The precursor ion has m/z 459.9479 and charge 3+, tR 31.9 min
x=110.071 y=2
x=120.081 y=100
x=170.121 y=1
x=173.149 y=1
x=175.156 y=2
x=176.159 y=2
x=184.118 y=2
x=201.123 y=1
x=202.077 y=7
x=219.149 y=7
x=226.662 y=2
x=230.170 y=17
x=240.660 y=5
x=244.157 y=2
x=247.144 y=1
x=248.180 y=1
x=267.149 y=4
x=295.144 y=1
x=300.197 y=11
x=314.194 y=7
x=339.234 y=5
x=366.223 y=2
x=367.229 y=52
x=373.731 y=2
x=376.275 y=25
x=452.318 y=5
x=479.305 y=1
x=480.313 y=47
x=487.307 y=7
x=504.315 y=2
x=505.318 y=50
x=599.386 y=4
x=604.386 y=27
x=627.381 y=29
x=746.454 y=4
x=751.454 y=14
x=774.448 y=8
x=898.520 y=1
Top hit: [+229.1629]-HIFFVEK[+229.1629]
Reliability: secure
Competing matches: none found
Modified residues: a TMT 6/10/11-plex tag on the N-terminus and a TMT 6/10/11-plex tag on K7
Precursor neutral mass: 1376.822 Da
Order not fixed by the main ion series: none
Ions assigned:
mz,ion
376.275,y1
505.318,y2
604.386,y3
751.454,y4
898.520,y5
367.229,b1
184.118,b1++
480.313,b2
240.660,b2++
627.381,b3
314.194,b3++
774.448,b4
487.307,y2-H2O
244.157,y2-H2O++
339.234,a1
452.318,a2
599.386,a3
746.454,a4
219.149,internal FV-CO
247.144,internal FV
267.149,internal FF-CO
295.144,internal FF
110.071,H immonium
120.081,F immonium
230.170,intact tag

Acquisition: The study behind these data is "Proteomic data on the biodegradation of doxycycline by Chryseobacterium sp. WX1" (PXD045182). Origin (species): Chryseobacterium sp. P567. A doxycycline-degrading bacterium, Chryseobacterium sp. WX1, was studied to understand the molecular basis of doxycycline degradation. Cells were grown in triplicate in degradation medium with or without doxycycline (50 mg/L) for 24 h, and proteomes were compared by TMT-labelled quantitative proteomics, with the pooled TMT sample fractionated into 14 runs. The peptides result from digestion with trypsin. Instrument: Orbitrap Exploris 480, HCD.